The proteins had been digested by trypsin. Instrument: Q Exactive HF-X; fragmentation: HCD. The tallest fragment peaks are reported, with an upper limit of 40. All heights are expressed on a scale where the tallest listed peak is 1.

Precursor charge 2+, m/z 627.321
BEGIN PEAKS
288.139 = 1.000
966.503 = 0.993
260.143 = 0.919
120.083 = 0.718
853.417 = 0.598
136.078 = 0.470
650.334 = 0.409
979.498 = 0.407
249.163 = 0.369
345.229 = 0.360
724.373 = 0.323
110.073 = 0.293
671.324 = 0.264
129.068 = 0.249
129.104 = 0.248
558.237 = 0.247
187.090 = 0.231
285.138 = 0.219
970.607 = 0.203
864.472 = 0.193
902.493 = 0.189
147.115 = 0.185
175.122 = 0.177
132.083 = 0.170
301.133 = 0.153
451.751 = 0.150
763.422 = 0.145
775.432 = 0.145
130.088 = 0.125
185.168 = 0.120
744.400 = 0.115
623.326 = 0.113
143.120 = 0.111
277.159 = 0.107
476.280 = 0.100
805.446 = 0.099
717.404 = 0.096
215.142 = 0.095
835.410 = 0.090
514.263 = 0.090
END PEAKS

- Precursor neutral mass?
  Using (m/z − 1.00728) × 2, the mass is 1252.627 Da.

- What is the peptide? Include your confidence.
  TWIETYDGLR, 0.99

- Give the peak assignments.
  y_1 175.122, y_3 345.229, y_5 623.326, y_6 724.373, y_7 853.417, y_8 966.503, b_2 288.139, y_7-H2O 835.410, a_2 260.143, Imm-Y 136.078

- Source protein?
  Acyl-CoA thioesterase (yneP, A0A1D2KRE0, Brochothrix thermosphacta), residues 79 to 88.

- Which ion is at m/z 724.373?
  The peak at m/z 724.373 is assigned to y_6, which represents the last 6 residues (TYDGLR), charge 1+.

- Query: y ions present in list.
  y1, y3, y5, y6, y7 and y8.